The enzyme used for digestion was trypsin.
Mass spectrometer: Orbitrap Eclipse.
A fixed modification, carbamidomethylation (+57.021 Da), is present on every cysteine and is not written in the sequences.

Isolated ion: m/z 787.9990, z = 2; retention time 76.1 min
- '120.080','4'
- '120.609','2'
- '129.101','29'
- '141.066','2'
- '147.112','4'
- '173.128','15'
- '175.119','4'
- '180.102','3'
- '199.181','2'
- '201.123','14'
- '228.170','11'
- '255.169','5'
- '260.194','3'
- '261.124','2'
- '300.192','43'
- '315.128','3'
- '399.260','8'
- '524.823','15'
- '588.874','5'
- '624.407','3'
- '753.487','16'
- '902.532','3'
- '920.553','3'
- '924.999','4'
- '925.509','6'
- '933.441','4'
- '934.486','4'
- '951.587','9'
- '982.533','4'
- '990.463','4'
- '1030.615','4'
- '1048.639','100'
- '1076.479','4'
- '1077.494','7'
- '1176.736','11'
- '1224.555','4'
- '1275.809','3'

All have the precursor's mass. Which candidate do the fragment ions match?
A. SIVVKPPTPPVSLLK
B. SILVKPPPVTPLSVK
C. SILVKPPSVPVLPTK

Final answer: A, SIVVKPPTPPVSLLK.

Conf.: almost certain, 99%
Matched peaks: y1 147.112, y2 260.194, y7 753.487, y9 951.587, y10 1048.639, y10^2 524.823, y11 1176.736, y11^2 588.874, y12 1275.809, b2 201.123, b3 300.192, b4 399.260, b6 624.407, y1-H2O 129.101, b9-NH3 902.532, a2 173.128, int(VK) 228.170